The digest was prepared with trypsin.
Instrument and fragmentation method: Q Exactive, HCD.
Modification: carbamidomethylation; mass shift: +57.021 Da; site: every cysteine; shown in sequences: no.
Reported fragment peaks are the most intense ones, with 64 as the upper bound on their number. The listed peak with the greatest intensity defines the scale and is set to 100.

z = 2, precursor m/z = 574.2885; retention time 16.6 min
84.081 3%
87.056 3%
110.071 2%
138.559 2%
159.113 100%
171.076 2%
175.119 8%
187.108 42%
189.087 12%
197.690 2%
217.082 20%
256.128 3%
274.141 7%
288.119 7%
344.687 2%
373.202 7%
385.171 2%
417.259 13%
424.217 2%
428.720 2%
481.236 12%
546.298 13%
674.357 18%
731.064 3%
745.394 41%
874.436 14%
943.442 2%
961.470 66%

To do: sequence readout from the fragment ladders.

Converting the precursor at m/z 574.2885 (2+) to neutral mass gives 1146.562 Da.

y series (read from the C-terminus; start 19.018, water plus a proton):
y1 175.119: +156.101 = R
y? 417.259: +242.140 = a gap that may be E + L/I, or K + N (this step gives no order)
y? 546.298: +129.039 = E
y? 674.357: +128.059 = Q
y? 745.394: +71.037 = A
y? 874.436: +129.042 = E
y? 961.470: +87.034 = S
From the final y ion to the full peptide (MH+): 186.10 = a gap that may be S + V (this step gives no order)

Starting from a proton (1.007), the b series reads from the N-terminus:
b2 187.108: +186.101 = a gap that may be S + V (this step gives no order)
b3 274.141: +87.033 = S

Result: <gap 186.101>SEAQE<gap 242.140>R, incomplete where a mass is shown.

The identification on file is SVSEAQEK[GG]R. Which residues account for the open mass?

SV weighs 186.100, for the gap of 186.101.
K[GG] weighs 242.138, for the gap of 242.140.
Total: 1146.563 Da calculated, 1146.562 Da from the precursor.

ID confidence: confident
Ion assignments: y1+ = 175.119, y2+ = 417.259, y3+ = 546.298, y4+ = 674.357, y5+ = 745.394, y5++ = 373.202, y6+ = 874.436, y7+ = 961.470, y7++ = 481.236, b2+ = 187.108, b3+ = 274.141, y6-H2O++ = 428.720, b3-H2O+ = 256.128, b4-H2O+ = 385.171, a2+ = 159.113, int. SE-CO = 189.087, int. SE = 217.082, int. SEA = 288.119